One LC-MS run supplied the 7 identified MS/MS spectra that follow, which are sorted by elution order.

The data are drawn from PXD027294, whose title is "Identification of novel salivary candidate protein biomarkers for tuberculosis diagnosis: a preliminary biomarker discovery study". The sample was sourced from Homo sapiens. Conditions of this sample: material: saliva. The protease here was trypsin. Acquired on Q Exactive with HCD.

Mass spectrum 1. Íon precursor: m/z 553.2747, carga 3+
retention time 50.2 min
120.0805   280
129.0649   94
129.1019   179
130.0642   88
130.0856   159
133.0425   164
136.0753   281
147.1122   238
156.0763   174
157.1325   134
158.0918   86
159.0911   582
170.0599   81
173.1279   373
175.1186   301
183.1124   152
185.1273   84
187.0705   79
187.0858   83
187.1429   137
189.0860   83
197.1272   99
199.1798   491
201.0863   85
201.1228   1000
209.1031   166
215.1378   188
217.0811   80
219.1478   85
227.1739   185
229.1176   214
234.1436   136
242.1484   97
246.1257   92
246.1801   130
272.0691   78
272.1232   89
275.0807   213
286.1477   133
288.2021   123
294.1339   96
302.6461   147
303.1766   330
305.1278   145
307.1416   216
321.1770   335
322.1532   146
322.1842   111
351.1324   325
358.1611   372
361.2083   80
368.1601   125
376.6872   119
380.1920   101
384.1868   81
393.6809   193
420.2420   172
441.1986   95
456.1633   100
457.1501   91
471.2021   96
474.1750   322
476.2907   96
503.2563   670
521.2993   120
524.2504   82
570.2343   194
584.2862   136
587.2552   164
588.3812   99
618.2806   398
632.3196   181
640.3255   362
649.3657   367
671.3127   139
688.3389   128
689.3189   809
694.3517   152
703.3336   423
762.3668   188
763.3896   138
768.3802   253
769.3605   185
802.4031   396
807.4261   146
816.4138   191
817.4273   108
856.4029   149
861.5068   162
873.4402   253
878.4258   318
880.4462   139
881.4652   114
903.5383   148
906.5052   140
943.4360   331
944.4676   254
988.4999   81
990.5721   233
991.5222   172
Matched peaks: 147.11 -> y1; 234.14 -> y2; 321.18 -> y3; 420.24 -> y4; 640.33 -> y6; 769.36 -> y7; 856.40 -> y8; 943.44 -> y9; 275.08 -> b3; 802.40 -> b8; 129.10 -> y1-18; 130.09 -> y1-17; 763.39 -> y14-18^2; 471.20 -> b5-18; 584.29 -> b6-18; 133.04 -> imm C(cam); 136.08 -> imm Y
Peptide call: GGC(cam)ITLISSEGYVSSK (prob. 0.99)
Modified residues: carbamidomethylation on C3
Formula: C70H116N18O26S
Intensity explained: 18%
Observed mass: 1656.802 Da
Another precursor seems to contribute: QC(cam)ANLQAAIADAEQR [z=3] - 175.12 -> y1; 303.18 -> y2; 474.18 -> b4; 503.26 -> y4; 587.26 -> b5; 618.28 -> y5; 689.32 -> y6; 873.44 -> y8

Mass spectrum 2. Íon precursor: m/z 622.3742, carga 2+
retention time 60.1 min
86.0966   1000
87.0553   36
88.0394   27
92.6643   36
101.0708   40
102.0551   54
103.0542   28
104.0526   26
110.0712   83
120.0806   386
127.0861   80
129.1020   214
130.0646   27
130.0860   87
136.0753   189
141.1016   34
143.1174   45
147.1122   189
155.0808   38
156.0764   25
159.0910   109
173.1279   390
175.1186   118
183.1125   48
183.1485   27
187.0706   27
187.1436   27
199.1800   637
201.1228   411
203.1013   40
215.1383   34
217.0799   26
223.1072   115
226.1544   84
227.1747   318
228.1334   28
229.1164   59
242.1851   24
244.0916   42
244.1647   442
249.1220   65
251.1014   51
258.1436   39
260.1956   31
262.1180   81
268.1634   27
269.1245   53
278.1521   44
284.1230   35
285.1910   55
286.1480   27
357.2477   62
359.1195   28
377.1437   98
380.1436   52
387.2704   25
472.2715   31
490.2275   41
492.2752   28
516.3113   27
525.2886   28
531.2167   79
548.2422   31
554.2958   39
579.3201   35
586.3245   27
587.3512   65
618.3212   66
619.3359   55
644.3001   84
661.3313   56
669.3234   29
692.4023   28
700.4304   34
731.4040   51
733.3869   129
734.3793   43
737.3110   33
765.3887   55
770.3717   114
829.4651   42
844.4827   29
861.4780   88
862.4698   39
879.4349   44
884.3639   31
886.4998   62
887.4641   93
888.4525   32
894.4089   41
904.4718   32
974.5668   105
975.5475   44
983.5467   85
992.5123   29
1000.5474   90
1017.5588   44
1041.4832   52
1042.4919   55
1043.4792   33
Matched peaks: 147.11 -> y1; 260.20 -> y2; 472.27 -> y4; 619.34 -> y5; 861.48 -> y7; 1017.56 -> y8; 227.17 -> b2; 129.10 -> y1-18; 130.09 -> y1-17; 242.19 -> y2-18; 1000.55 -> y8-17; 199.18 -> a2; 86.10 -> imm L/I; 88.04 -> imm D; 102.06 -> imm E; 120.08 -> imm F
Peptide call: IIREIFPDIK (prob. 0.95)
Modified residues: none
Formula: C59H98N14O15
Intensity explained: 38%
Observed mass: 1242.734 Da
Another precursor seems to contribute: GSDHSASLEPGELAELVR [z=3] - 175.12 -> y1; 387.27 -> y3; 516.31 -> y4; 587.35 -> y5; 700.43 -> y6; 886.50 -> y8; 983.55 -> y9

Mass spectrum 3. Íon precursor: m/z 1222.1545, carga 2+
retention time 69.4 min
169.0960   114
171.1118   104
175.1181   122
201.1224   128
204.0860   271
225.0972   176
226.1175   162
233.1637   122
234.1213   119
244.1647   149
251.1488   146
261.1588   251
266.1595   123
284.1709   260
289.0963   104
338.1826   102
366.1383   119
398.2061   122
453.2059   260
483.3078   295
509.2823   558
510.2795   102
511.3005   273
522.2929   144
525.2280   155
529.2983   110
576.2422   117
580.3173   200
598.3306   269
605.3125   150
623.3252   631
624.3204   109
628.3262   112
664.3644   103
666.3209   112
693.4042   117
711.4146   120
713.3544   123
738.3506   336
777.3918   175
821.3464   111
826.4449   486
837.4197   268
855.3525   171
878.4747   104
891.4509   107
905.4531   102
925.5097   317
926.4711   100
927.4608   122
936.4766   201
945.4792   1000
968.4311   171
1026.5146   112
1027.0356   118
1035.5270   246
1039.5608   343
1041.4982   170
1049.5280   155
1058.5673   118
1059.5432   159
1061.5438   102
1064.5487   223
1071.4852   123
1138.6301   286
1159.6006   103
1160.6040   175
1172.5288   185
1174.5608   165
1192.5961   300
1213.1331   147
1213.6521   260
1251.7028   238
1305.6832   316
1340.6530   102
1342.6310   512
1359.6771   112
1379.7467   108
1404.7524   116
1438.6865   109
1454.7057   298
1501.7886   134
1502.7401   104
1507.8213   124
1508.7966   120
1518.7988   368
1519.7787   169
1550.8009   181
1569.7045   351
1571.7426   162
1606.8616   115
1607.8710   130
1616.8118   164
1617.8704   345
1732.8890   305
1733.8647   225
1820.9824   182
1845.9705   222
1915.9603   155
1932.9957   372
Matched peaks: 284.17 -> y2; 509.28 -> y4; 623.33 -> y5; 738.35 -> y6; 837.42 -> y7; 936.48 -> y8; 1064.55 -> y9; 1192.60 -> y10; 1305.68 -> y11; 1404.75 -> y12; 1518.80 -> y13; 1617.87 -> y14; 1732.89 -> y15; 1845.97 -> y16; 1933.00 -> y17; 1035.53 -> y18^2; 261.16 -> b2; 511.30 -> b4; 598.33 -> b5; 711.41 -> b6; 826.44 -> b7; 925.51 -> b8; 1039.56 -> b9; 1138.63 -> b10; 1251.70 -> b11; 1379.75 -> b12; 1507.82 -> b13; 1820.98 -> b16; 266.16 -> y2-18; 1501.79 -> y13-17; 1915.96 -> y17-17; 1026.51 -> y18-18^2; 1027.04 -> y18-17^2; 580.32 -> b5-18; 693.40 -> b6-18; 233.16 -> a2; 483.31 -> a4; 1213.13 -> parent-18^2; 1213.65 -> parent-17^2; 201.12 -> int. SL; 225.10 -> int. HS; 226.12 -> int. PQ; 251.15 -> int. IH; 338.18 -> int. IHS; 453.21 -> int. HSLD
Peptide call: IFIHSLDVNVIQQVVDNPQHK (prob. 0.99)
Modified residues: none
Formula: C110H175N31O32
Intensity explained: 55%
Observed mass: 2442.294 Da

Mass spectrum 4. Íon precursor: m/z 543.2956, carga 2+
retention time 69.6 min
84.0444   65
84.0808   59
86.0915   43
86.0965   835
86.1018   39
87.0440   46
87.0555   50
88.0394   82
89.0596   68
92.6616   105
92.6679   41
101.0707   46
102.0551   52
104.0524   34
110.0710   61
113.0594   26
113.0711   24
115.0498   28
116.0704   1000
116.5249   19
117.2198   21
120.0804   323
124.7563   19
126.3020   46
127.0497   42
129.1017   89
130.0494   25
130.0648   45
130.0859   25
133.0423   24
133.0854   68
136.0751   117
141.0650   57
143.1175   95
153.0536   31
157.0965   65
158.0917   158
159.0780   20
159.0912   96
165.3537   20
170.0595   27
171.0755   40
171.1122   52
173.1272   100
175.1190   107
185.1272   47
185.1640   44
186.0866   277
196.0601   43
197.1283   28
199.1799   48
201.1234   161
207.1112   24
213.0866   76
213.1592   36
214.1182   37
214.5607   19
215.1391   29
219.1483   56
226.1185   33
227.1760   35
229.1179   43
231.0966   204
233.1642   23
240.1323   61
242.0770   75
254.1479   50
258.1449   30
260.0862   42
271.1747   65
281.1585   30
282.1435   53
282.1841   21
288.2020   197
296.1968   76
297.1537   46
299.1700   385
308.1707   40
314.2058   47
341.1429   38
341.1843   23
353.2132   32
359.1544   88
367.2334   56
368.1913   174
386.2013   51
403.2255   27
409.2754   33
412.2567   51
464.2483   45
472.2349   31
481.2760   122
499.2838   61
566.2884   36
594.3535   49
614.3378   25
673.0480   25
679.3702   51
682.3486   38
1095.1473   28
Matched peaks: 116.07 -> y1; 231.10 -> y2; 186.09 -> b2; 299.17 -> b3; 412.26 -> b4; 499.28 -> b5; 213.09 -> y2-18; 281.16 -> b3-18; 282.14 -> b3-17; 481.28 -> b5-18; 594.35 -> b6-18; 87.06 -> a1; 158.09 -> a2; 271.17 -> a3; 129.10 -> int. VG-28; 157.10 -> int. VG; 173.13 -> int. LS-28; 185.13 -> int. AL; 185.16 -> int. LV-28; 199.18 -> int. LL-28; 201.12 -> int. LS; 213.16 -> int. LV; 227.18 -> int. LL; 242.08 -> int. GSD-18; 260.09 -> int. GSD; 296.20 -> int. LLS-18; 314.21 -> int. LLS; 359.15 -> int. VGSD; 86.10 -> imm L/I; 88.04 -> imm D
Peptide call: NALLSLVGSDP (prob. 0.99)
Modified residues: none
Formula: C47H80N12O17
Intensity explained: 56%
Observed mass: 1084.577 Da

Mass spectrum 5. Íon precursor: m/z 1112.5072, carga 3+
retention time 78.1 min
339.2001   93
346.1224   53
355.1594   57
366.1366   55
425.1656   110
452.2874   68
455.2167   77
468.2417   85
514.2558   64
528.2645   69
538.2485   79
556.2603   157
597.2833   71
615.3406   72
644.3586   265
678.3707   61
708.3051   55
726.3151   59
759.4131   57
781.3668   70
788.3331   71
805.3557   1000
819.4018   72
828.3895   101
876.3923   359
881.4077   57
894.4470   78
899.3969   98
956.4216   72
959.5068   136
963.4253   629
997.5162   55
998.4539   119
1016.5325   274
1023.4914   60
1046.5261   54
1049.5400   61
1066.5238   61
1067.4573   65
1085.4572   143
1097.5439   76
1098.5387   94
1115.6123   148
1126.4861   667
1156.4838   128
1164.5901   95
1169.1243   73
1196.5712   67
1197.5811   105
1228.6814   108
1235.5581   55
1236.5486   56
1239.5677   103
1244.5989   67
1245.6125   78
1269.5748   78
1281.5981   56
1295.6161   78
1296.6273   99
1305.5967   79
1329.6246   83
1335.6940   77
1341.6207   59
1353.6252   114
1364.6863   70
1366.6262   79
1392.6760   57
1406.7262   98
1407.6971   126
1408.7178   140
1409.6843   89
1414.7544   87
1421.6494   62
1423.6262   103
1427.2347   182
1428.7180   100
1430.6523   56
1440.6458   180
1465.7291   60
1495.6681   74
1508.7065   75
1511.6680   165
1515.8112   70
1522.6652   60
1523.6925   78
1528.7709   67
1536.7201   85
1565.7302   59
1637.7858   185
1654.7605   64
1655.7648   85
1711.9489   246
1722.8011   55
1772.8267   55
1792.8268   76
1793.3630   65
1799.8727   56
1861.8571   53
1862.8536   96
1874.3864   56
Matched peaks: 708.31 -> y6; 805.36 -> y7; 876.39 -> y8; 963.43 -> y9; 1126.49 -> y10; 1239.57 -> y11; 1353.63 -> y12; 1440.65 -> y13; 346.12 -> b3; 556.26 -> b5; 781.37 -> b7; 894.45 -> b8; 1023.49 -> b9; 1511.67 -> b13; 788.33 -> y7-17; 1423.63 -> y13-17; 1269.57 -> y23-17^2; 425.17 -> b4-18; 538.25 -> b5-18; 528.26 -> a5; 339.20 -> int. LPQ; 452.29 -> int. LPQL; 468.24 -> int. PQLE; 597.28 -> int. PQLEE
Peptide call: ESEPLPQLEEETEEALASNLYSAPTSC(cam)QGR (prob. 0.99)
Modified residues: carbamidomethylation on C27
Formula: C139H219N37O56S
Intensity explained: 40%
Observed mass: 3334.500 Da

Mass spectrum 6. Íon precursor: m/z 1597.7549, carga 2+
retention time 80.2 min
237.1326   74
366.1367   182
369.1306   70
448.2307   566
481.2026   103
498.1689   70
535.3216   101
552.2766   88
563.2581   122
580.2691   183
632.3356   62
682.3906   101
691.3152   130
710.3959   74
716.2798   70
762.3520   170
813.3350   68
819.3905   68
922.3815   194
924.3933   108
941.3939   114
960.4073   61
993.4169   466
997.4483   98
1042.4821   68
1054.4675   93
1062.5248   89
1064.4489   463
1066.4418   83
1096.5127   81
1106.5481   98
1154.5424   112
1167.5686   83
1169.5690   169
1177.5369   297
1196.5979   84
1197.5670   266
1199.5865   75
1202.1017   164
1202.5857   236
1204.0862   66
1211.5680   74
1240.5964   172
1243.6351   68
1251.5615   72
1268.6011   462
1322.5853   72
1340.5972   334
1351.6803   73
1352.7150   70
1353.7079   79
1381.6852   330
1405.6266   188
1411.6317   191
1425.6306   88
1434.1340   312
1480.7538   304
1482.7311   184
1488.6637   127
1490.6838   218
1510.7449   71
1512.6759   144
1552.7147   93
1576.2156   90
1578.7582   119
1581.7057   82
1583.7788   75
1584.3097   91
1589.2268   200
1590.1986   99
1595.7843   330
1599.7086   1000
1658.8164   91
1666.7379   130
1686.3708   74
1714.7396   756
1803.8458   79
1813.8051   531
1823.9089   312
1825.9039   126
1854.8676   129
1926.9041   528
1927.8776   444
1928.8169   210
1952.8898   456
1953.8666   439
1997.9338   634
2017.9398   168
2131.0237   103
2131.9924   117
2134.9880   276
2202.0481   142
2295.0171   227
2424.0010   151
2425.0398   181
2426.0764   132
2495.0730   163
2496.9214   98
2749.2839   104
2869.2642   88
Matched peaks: 448.23 -> y3; 563.26 -> y4; 691.32 -> y5; 762.35 -> y6; 922.38 -> y7; 993.42 -> y8; 1064.45 -> y9; 1177.54 -> y10; 1340.60 -> y11; 1411.63 -> y12; 1512.68 -> y13; 1599.71 -> y14; 1714.74 -> y15; 1813.81 -> y16; 1926.90 -> y17; 1997.93 -> y18; 2134.99 -> y19; 2295.02 -> y20; 2495.07 -> y22; 1405.63 -> y25^2; 1434.13 -> y26^2; 1490.68 -> y27^2; 1197.57 -> b11; 1268.60 -> b12; 1381.69 -> b13; 1480.75 -> b14; 1595.78 -> b15; 2017.94 -> b19; 2131.02 -> b20; 1322.59 -> y11-18; 1581.71 -> y14-18; 1425.63 -> y26-17^2; 535.32 -> b6-18; 682.39 -> b7-18; 1169.57 -> a11; 1589.23 -> parent-17^2; 369.13 -> int. C(cam)HA
Peptide call: TLLGPAFAEC(cam)HALVDSTAYLAAC(cam)AQDLC(cam)R (prob. 0.99)
Modified residues: carbamidomethylation on C10, carbamidomethylation on C23 and carbamidomethylation on C28
Formula: C137H216N38O44S3
Intensity explained: 58%
Observed mass: 3193.495 Da

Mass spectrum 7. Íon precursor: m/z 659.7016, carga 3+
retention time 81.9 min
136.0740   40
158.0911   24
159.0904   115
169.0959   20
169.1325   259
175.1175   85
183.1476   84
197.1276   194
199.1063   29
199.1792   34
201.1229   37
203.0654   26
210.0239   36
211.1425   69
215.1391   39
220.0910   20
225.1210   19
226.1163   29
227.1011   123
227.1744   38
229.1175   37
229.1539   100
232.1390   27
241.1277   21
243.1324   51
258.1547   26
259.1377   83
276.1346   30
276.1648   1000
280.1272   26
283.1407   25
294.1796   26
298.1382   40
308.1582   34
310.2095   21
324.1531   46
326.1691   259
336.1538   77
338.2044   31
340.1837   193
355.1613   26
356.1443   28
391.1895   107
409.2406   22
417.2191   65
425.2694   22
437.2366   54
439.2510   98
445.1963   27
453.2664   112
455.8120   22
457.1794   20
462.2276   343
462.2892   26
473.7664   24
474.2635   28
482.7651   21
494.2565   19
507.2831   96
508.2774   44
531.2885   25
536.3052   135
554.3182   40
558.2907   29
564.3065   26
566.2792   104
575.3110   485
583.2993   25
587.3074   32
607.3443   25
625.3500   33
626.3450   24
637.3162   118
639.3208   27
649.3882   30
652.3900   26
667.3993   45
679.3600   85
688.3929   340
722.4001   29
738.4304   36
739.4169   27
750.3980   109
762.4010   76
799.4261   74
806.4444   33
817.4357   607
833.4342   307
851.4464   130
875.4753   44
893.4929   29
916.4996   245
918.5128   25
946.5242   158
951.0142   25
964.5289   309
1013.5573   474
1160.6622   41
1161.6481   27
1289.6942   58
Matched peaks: 175.12 -> y1; 276.16 -> y2; 391.19 -> y3; 462.23 -> y4; 575.31 -> y5; 688.39 -> y6; 817.44 -> y7; 916.50 -> y8; 1013.56 -> y9; 507.28 -> y9^2; 169.10 -> b2; 298.14 -> b3; 508.28 -> b5; 637.32 -> b6; 750.40 -> b7; 851.45 -> b8; 964.53 -> b9; 1289.69 -> b12; 158.09 -> y1-17; 258.15 -> y2-18; 259.14 -> y2-17; 445.20 -> y4-17; 799.43 -> y7-18; 280.13 -> b3-18; 833.43 -> b8-18; 946.52 -> b9-18; 722.40 -> a7; 169.13 -> int. PV-28; 183.15 -> int. PL-28; 197.13 -> int. PV; 199.11 -> int. PE-28; 199.18 -> int. LL-28; 201.12 -> int. VE-28; 211.14 -> int. PL; 215.14 -> int. LT; 225.12 -> int. LE-18; 227.10 -> int. PE; 227.17 -> int. LL; 229.12 -> int. VE; 243.13 -> int. LE; 308.16 -> int. PVE-18; 310.21 -> int. LPV; 324.15 -> int. PEP; 326.17 -> int. PVE; 340.18 -> int. EPL; 437.24 -> int. PEPL; 439.25 -> int. LPVE; 453.27 -> int. PLEL; 554.32 -> int. PLELT; 566.28 -> int. PEPLE; 667.40 -> int. PLELTL; 679.36 -> int. PEPLEL
Peptide call: APEPLELTLPVELLADTR (prob. 0.99)
Modified residues: none
Formula: C89H149N21O29
Intensity explained: 81%
Observed mass: 1976.083 Da